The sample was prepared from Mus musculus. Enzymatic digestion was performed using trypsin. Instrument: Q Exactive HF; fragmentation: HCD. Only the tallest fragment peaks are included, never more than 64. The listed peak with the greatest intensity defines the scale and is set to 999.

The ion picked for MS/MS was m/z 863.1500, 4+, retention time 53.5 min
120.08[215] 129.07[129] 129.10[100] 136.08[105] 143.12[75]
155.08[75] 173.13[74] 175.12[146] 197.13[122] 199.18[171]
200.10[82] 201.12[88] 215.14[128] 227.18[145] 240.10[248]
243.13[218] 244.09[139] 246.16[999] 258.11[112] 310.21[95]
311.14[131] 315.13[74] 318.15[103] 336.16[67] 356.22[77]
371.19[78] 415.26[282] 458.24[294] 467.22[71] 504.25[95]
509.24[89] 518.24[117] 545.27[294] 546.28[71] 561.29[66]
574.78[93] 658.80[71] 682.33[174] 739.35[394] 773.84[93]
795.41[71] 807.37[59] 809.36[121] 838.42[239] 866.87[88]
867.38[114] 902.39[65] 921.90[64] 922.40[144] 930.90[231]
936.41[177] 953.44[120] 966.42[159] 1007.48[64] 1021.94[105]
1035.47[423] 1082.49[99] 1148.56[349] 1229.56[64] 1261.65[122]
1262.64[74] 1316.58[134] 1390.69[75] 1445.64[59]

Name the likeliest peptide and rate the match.
1) LSEHPGGEEVLLEQAGADATESFEDVGHSPDAR (prob. 0.99)

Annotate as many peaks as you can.
y1 175.12, y2 246.16, y4 458.24, y5 545.27, y6 682.33, y7 739.35, y8 838.42, y9 953.44, y10 1082.49, y11 1229.56, y12 1316.58, y12++ 658.80, y13 1445.64, y14++ 773.84, y15++ 809.36, y16++ 866.87, y17++ 902.39, y18++ 930.90, y19++ 966.42, b2 201.12, b4 467.22, b8 807.37, b9 936.41, b10 1035.47, b10++ 518.24, b11 1148.56, b11++ 574.78, b12 1261.65, b13 1390.69, y18-H2O++ 921.90, y18-NH3++ 922.40, y20-NH3++ 1021.94, b10-H2O++ 509.24, a2 173.13, a10 1007.48, AG internal 129.07, PG internal 155.08, LL-CO internal 199.18, QA internal 200.10, LE-CO internal 215.14, LL internal 227.18, EQ-H2O internal 240.10, LE internal 243.13, GGE internal 244.09, EQ internal 258.11, AGAD internal 315.13, LLE internal 356.22, LEQ internal 371.19, F immonium 120.08, y16++ 13C 867.38

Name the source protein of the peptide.
Cytochrome b5 type B (Cyb5b, Q9CQX2), residues 52 to 84.

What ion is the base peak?
At m/z 246.16: y2, corresponding to the last 2 residues (AR), charge 1+.

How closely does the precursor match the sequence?
Calculated m/z: 863.1487; error: +1.6 ppm.

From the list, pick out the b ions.
b2, b4, b8, b9, b10, b11, b12 and b13.